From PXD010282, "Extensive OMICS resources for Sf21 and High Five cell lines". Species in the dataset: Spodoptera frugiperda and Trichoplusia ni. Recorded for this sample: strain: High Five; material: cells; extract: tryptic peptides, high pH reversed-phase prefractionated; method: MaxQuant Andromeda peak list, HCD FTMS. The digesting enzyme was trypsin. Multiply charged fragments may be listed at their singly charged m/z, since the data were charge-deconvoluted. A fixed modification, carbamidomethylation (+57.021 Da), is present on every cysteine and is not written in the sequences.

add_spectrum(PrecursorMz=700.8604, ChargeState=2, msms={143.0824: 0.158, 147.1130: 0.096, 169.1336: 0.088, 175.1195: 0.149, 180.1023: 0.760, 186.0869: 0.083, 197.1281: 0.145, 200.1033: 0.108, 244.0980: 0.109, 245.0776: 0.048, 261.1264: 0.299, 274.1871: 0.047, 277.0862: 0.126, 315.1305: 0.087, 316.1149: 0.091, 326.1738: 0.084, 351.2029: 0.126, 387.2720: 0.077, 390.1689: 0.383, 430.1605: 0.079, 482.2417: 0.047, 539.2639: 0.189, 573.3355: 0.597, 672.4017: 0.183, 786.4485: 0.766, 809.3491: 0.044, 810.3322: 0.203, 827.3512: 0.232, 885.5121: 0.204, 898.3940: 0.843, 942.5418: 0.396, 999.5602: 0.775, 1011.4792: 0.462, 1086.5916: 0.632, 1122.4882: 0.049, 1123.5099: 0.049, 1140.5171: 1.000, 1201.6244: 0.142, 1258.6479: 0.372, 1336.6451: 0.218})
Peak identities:
ion	m/z
y(1)+ +R	175.12
y(2)+ +V	274.19
y(3)+ +L	387.27
y(5)+ +GE	573.34
y(6)+ +V	672.40
y(7)+ +N	786.45
y(8)+ +V	885.51
y(9)+ +G	942.54
y(10)+ +G	999.56
y(11)+ +S	1086.59
y(12)+ +D	1201.62
y(13)+ +G	1258.65
b(2)+ +AA	143.08
b(3)+ +G	200.10
b(4)+ +D	315.13
First choice: AAGDSGGVNVGELVR
Assignment confidence: secure, 99%
Formula: C57H97N19O22; Mass error: +0.5 ppm; Source protein: Ribosome-binding protein 1-like isoform X1 (LOC113504836, A0A7E5WSG9); Position in protein: 315-329; Protein's organism: Trichoplusia ni; Measured neutral mass: 1399.706 Da